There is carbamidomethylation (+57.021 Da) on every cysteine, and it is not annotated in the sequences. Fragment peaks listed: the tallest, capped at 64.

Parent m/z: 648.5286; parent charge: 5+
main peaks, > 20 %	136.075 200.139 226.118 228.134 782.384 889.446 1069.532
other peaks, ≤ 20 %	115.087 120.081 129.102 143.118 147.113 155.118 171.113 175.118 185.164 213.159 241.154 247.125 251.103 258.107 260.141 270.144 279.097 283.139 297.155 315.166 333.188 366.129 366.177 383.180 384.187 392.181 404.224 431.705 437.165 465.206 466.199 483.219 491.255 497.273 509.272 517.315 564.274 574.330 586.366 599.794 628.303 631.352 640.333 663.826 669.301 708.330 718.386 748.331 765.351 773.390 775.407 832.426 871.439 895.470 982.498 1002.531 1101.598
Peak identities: y1 +R = 175.12, y3 +SA = 333.19, y4 +A = 404.22, y6 +GL = 574.33, y7 +G = 631.35, y8 +S = 718.39, y9 +G = 775.41, y10 +G = 832.43, y11 +G = 889.45, y12 +I = 1002.53, y13 +V = 1101.60, b2 +QE = 258.11, b4 +PQ = 483.22, b6 +PQ = 708.33, b7 +G = 765.35, y11-H2O = 871.44, b4-H2O = 465.21, b7-NH3 = 748.33, int. GAV = 228.13, int. PQG = 283.14, int. PAAG = 297.16, int. SGGL = 315.17, int. SYD = 366.13, int. DYL = 392.18, int. ASYD = 437.17, immonium Y = 136.08
ID: QEPQPQGPPPAAGAVASYDYLVIGGGSGGLASAR (0.90)
PTMs: none
Chemical formula: C142H220N40O47
Explained intensity: 43%
Bonds covered: 15 of 33
Protein: Glutathione reductase, mitochondrial (GSR, P00390)
Location: 48-81
Organism: Homo sapiens
Observed mass: 3237.607 Da
Order not shown by the fragments: Q1-E2, P3-Q4, P5-Q6, P8-L21, G29-L30, S32-A33

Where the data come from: The sample derives from Homo sapiens. Cells lysed in 8 M urea with iodoacetamide, sequential Lys-C/trypsin in-solution digestion, C18 Sep-Pak cleanup, 24 reversed-phase peptide fractions, LC-MS/MS on Q Exactive, Mascot search against Swiss-Prot. Tandem mass spectra were obtained by HCD.